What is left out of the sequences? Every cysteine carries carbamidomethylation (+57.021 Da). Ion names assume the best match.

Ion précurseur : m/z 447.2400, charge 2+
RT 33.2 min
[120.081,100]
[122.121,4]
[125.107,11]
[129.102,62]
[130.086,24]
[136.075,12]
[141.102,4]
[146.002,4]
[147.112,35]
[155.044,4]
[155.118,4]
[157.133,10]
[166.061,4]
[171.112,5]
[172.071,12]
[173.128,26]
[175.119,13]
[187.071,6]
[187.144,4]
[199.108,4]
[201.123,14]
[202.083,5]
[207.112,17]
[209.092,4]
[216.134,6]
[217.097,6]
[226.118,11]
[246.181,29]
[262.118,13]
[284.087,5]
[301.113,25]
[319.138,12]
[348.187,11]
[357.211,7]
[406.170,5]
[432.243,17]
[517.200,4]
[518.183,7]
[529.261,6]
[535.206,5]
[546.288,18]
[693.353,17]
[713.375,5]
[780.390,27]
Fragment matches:
- 120.08: F immonium
- 129.10: y1-H2O+
- 130.09: y1-NH3+
- 147.11: y1+
- 172.07: int(NG)
- 173.13: a2+
- 187.07: int(GE)
- 201.12: b2+
- 246.18: y2+
- 262.12: int(FN)
- 301.11: int(NGE)
- 319.14: int(FNG)
- 348.19: b3+
- 357.21: y3-H2O+
- 406.17: int(SFNG)
- 432.24: y4+
- 529.26: y5-NH3+
- 546.29: y5+
- 693.35: y6+
- 780.39: y7+
Candidate: LSFNGEVK
Confidence: 99%
Lower-ranked matches: nothing close
PTMs: none; Elemental formula: C40H64N10O13; Theoretical neutral mass: 892.4654 Da; Precursor error: +0.0 ppm; Explained intensity: 74%; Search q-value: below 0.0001; Residues whose order the peaks leave open: G5-E6

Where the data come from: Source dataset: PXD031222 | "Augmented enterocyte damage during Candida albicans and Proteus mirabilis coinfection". Species listed for the study: Candida albicans and Proteus mirabilis HI4320. Recorded for this sample: strain: HI4320; medium: KBM cell culture medium; treatment: none (unconditioned medium); time: 5 h. Protease: trypsin. Which instrument? Q Exactive HF.